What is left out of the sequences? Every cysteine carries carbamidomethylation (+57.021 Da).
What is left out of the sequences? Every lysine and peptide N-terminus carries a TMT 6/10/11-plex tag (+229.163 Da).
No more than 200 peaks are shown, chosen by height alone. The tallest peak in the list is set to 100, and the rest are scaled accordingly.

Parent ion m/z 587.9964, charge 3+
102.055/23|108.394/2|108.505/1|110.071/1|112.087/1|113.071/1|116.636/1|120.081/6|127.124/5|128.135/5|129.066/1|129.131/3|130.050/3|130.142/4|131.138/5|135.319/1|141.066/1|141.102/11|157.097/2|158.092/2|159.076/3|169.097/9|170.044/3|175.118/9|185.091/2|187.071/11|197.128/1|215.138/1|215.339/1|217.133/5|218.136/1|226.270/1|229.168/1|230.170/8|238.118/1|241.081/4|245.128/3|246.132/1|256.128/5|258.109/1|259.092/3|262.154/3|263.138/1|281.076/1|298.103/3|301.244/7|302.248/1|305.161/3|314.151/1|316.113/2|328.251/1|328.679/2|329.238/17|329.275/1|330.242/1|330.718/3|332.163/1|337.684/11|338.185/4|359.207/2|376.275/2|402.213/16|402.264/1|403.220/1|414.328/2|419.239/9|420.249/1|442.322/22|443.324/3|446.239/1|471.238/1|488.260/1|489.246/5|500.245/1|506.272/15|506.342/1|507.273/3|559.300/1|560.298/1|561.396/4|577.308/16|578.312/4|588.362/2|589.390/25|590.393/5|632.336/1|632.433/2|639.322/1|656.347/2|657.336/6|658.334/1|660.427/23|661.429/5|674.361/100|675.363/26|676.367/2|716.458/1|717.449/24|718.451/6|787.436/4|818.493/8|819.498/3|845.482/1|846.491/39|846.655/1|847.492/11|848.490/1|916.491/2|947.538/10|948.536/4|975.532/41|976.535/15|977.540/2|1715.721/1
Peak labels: 175.118 = y_1, 419.239 = y_3, 506.272 = y_4, 577.308 = y_5, 674.361 = y_6, 337.684 = y_6²⁺, 916.491 = y_8, 329.238 = b_1, 442.322 = b_2, 660.427 = b_4, 717.449 = b_5, 846.491 = b_6, 975.532 = b_7, 158.092 = y_1-NH3, 305.161 = y_2-NH3, 402.213 = y_3-NH3, 488.260 = y_4-H2O, 489.246 = y_4-NH3, 245.128 = y_4-NH3²⁺, 559.300 = y_5-H2O, 656.347 = y_6-H2O, 657.336 = y_6-NH3, 328.679 = y_6-H2O²⁺, 301.244 = a_1, 414.328 = a_2, 561.396 = a_3, 632.433 = a_4, 818.493 = a_6, 947.538 = a_7, 129.066 = int. AG, 141.066 = int. AS-H2O, 141.102 = int. PA-CO, 157.097 = int. SP-CO, 159.076 = int. AS, 169.097 = int. PA, 185.091 = int. SP, 187.071 = int. GE, 238.118 = int. PAS-H2O, 241.081 = int. EE-H2O, 256.128 = int. PAS, 258.109 = int. AGE, 259.092 = int. EE, 298.103 = int. GEE-H2O, 316.113 = int. GEE, 102.055 = imm(E), 112.087 = imm(R-NH3), 120.081 = imm(F), 230.170 = whole tag, 127.124 = tag reporter, 128.135 = tag reporter, 129.131 = tag reporter, 130.142 = tag reporter, 131.138 = tag reporter, 302.248 = a_1 iso1, 330.242 = b_1 iso1, 338.185 = y_6²⁺ iso1, 403.220 = y_3-NH3 iso1, 443.324 = b_2 iso1, 507.273 = y_4 iso1, 560.298 = y_5-H2O iso1, 578.312 = y_5 iso1, 658.334 = y_6-NH3 iso1, 661.429 = b_4 iso1, 675.363 = y_6 iso1, 676.367 = y_6 iso2, 718.451 = b_5 iso1, 819.498 = a_6 iso1, 847.492 = b_6 iso1, 848.490 = b_6 iso2, 948.536 = a_7 iso1, 976.535 = b_7 iso1, 977.540 = b_7 iso2
Proposed peptide: VLFAGEEIPASPFR
Reliability: very strong, 99%
Alternative assignments: none
Elemental formula: C80[13C]4H129N18[15N]O22; Precursor mass error: +0.5 ppm; Matched intensity: 88%; Bond coverage: 11 of 13; Measured neutral mass: 1760.967 Da; Order taken from the database: F3-A4, P12-F13

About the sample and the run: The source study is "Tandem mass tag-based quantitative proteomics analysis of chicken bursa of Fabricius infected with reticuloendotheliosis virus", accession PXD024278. Source organism: Gallus gallus. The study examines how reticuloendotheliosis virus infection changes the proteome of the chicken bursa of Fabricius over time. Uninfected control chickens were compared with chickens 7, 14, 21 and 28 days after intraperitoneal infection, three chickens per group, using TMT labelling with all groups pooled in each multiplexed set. Sample conditions: strain: specific-pathogen-free chicken; material: bursa of Fabricius; fraction: 5. Digestion: trypsin. Run on Q Exactive Plus, fragmented with HCD.